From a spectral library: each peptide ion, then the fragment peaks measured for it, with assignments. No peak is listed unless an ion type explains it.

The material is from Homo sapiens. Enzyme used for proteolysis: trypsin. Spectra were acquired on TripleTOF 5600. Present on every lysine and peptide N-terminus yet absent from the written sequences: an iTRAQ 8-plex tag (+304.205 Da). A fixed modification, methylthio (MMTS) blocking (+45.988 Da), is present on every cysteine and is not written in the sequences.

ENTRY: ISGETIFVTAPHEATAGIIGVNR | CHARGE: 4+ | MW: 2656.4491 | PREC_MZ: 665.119
# Product m/z	height	Ion
110.07	251	imm(H)
175.12	214	y1
272.14	126	y2-17
289.16	72	y2
305.21	278	whole tag
330.18	95	int. FVT-18
348.19	143	int. FVT
388.23	155	y3
407.20	78	int. TAPH
418.29	765	b1
435.20	72	int. APHE
445.25	999	y4
541.30	60	y5-17
558.33	368	y5
562.36	145	b3
619.33	97	y12^2
691.39	229	b4
728.44	248	y7
774.42	375	b5-18
792.44	560	b5
794.42	96	y16-18^2
799.48	116	y8
876.96	62	y17^2
887.51	116	b6-18
900.53	143	y9
905.53	131	b6
971.56	251	y10
994.04	84	b17^2
1052.57	105	b7
1100.62	275	y11
1237.66	60	y12
1334.72	260	y13
Probability correct: 99%